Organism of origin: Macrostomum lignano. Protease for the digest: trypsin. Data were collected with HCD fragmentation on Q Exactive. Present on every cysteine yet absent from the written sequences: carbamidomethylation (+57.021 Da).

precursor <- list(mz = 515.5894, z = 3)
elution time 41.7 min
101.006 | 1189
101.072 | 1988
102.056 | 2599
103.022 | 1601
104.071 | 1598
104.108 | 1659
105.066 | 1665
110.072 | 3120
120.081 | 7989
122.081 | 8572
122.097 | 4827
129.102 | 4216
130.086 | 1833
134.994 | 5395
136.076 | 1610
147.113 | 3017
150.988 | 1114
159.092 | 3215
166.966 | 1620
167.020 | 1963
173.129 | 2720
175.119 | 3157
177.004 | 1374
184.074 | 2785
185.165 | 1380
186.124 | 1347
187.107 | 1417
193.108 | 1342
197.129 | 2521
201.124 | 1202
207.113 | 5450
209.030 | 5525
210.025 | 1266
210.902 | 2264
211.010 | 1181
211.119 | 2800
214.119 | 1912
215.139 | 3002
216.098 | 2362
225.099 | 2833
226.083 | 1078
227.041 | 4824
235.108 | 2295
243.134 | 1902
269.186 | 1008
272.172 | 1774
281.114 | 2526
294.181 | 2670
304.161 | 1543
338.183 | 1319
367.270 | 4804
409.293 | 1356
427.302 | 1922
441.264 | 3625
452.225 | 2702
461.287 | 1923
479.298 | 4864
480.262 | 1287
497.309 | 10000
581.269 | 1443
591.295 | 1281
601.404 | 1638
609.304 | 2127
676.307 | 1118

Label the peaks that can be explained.
147.11 y(1) | 294.18 y(2) | 480.26 y(3) | 609.30 y(4) | 225.10 b(2) | 338.18 b(3) | 452.23 b(4) | 581.27 b(5) | 129.10 y(1)-H2O | 130.09 y(1)-NH3 | 591.30 y(4)-H2O | 101.07 imm. Q | 102.06 imm. E | 110.07 imm. H | 120.08 imm. F | 159.09 imm. W

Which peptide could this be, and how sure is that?
HSLNENQIEWFK (confident)

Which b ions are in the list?
b2, b3, b4 and b5.

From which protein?
Aconitate hydratase, mitochondrial (A0A1I8GD75), residues 774 to 785; it is shared, with other genes numbering 3.

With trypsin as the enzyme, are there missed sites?
The peptide contains none.